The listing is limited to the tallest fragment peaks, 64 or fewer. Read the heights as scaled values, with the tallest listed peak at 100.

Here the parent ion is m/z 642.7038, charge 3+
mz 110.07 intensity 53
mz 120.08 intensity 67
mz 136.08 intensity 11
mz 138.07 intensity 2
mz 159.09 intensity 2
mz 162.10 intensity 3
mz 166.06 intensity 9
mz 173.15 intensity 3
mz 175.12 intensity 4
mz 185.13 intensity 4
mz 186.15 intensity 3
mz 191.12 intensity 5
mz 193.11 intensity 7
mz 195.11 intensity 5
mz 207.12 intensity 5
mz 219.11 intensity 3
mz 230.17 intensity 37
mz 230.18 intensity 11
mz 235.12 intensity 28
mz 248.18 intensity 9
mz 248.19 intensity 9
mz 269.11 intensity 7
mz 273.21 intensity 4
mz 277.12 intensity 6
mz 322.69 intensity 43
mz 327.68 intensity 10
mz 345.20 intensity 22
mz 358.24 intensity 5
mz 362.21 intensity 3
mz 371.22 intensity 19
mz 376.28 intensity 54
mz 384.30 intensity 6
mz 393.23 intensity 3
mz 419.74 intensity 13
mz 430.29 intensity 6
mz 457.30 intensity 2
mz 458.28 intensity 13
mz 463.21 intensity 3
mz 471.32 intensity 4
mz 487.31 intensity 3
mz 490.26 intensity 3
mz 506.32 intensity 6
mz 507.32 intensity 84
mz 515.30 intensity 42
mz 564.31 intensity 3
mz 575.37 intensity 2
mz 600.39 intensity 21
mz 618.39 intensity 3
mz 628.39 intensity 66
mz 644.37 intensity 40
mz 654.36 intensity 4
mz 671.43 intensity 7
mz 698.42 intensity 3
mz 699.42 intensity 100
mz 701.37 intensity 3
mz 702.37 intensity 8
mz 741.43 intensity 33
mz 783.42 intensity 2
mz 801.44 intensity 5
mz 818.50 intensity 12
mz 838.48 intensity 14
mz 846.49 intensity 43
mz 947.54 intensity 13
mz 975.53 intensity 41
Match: (+229.16)-DLGLAFEIPPHMK(+229.16)
Match probability: 99%
Formula: C84[13C]8H146N18[15N]2O22S; Theoretical neutral mass: 1925.0850 Da; Error: +2.4 ppm; Share of listed intensity explained: 86%; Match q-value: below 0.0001; From protein: ATP-dependent RNA helicase DDX1 (DDX1, Q92499); Taxon: Homo sapiens; Order taken from the database: none
Assigned peaks: b5 699.42, y2 507.32, imm F 120.08, b4 628.39, y1 376.28, imm H 110.07, y3(2+) 322.69, b6 846.49, b3 515.30, b7 975.53, y3 644.37, whole tag 230.17, y4 741.43, int. PH 235.12, b1 345.20, a4 600.39, y4(2+) 371.22, y5 838.48, y5(2+) 419.74, b2 458.28, a7 947.54, a6 818.50, a5 671.43, int. HM 269.11, a2 430.29, int. FE 277.12, int. PP 195.11, int. PH-28 207.12, int. AF-28 191.12, int. LA 185.13, a3 487.31, int. PPHM 463.21, int. AF 219.11

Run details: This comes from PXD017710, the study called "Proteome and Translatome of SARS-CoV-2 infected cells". Species: Homo sapiens. Sample details: run type: fraction series; material: cells; fraction: 6. The proteins were cleaved with trypsin. Instrument: Q Exactive HF; fragmentation: HCD.